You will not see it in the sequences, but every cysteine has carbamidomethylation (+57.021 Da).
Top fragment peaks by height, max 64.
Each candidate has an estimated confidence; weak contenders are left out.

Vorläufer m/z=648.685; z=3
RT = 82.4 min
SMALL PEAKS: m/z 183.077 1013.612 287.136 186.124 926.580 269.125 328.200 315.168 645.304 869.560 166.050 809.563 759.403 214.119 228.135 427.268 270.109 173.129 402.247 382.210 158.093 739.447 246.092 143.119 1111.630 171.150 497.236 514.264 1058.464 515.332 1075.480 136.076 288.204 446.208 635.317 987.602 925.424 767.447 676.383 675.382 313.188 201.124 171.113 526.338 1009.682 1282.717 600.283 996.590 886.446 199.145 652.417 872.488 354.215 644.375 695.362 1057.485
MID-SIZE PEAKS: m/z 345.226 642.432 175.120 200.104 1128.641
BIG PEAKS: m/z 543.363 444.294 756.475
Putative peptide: AQSLNMK(+43.01)DSGLNVVVGLR (confidence 90%)
Modified residues: carbamylation on K7
Formula: C81H142N26O27S
Intensity explained: 87%
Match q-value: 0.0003
From protein: Ketol-acid reductoisomerase (NADP(+)) (ilvC, Q6LZH4)
Residues: 30-47
Order taken from the database: A1-Q2, L4-N5
Interpreted peaks: y1 at 175.120; y2 at 288.204; y3 at 345.226; y4 at 444.294; y5 at 543.363; y6 at 642.432; y7 at 756.475; y8 at 869.560; y9 at 926.580; y10 at 1013.612; y11 at 1128.641; b2 at 200.104; b3 at 287.136; b5 at 514.264; b6 at 645.304; b10 at 1075.480; y1-NH3 at 158.093; y3-NH3 at 328.200; y4-NH3 at 427.268; y5-NH3 at 526.338; y7-NH3 at 739.447; y10-NH3 at 996.590; y12-NH3 at 1282.717; b2-NH3 at 183.077; b3-H2O at 269.125; b3-NH3 at 270.109; b4-H2O at 382.210; b5-NH3 at 497.236; b10-H2O at 1057.485; b10-NH3 at 1058.464; GL-CO internal at 143.119; GL internal at 171.113; VV-CO internal at 171.150; SL-CO internal at 173.129; NV-CO internal at 186.124; VV internal at 199.145; SL internal at 201.124; NV internal at 214.119; LN internal at 228.135; NM internal at 246.092; NVV internal at 313.188; SLN internal at 315.168; SLNM internal at 446.208

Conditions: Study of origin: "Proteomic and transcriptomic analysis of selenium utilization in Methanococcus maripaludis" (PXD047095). Taxon: Methanococcus maripaludis. Experimental condition: strain: JJ (DSM 2067); genome: CP026606; material: cells; medium: McSe medium. Enzyme used for proteolysis: trypsin. Measured on Q Exactive (HCD).